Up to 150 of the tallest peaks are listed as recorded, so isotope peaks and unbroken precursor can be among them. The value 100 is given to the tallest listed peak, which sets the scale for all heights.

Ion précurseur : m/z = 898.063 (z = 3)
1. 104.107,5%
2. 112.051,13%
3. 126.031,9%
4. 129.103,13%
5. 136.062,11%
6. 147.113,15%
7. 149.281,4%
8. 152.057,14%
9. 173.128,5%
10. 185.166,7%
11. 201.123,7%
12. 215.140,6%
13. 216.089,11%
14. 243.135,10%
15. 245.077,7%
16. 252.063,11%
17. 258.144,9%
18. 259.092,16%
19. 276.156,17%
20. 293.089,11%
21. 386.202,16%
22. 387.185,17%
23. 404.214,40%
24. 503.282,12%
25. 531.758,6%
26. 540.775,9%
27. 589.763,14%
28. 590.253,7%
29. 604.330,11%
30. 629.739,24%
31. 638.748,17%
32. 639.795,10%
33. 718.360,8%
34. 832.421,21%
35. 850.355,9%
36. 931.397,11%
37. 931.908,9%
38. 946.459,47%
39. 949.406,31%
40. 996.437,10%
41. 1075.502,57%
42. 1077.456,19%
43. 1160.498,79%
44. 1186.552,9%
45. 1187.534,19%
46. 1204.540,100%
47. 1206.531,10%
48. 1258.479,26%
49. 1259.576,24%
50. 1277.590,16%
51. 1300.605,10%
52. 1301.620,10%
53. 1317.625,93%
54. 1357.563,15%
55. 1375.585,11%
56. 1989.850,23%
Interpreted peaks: 147.113 y1+ +K, 276.156 y2+ +E, 404.214 y3+ +Q, 503.282 y4+ +V, 604.330 y5+ +T, 832.421 y7+ +NN, 946.459 y8+ +N, 1075.502 y9+ +E, 1204.540 y10+ +E, 1317.625 y11+ +I, 638.748 b10++, 129.103 y1-H2O+, 258.144 y2-H2O+, 386.202 y3-H2O+, 387.185 y3-NH3+, 1300.605 y11-NH3+, 949.406 b8-H3PO4+, 1077.456 b9-H3PO4+, 1258.479 b10-H2O+, 589.763 b10-H3PO4++, 629.739 b10-H2O++, 1277.590 b11-H3PO4+, 173.128 internal TV-CO, 201.123 internal TV, 215.140 internal IE-CO, 243.135 internal IE, 245.077 internal ED, 259.092 internal EE
Sequence: KIS[Phospho]QEDS[Phospho]VQTVIEENNNTVQEK 0.99
Theoretical neutral mass: 2691.1678 Da | Bond coverage: 11 of 21 | From protein: calcium/calmodulin-dependent protein kinase (A0A913XE59) | Taxon: Exaiptasia diaphana | Measured neutral mass: 2691.167 Da | Residues the ladder does not order: K1-T10

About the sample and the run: The sample comes from Exaiptasia diaphana. The sample: material: whole anemones; extract: TiO2 phosphopeptide enrichment after high pH fractionation. The proteins had been digested by trypsin. Where isotope peaks gave a fragment's charge, it was converted to its singly charged m/z.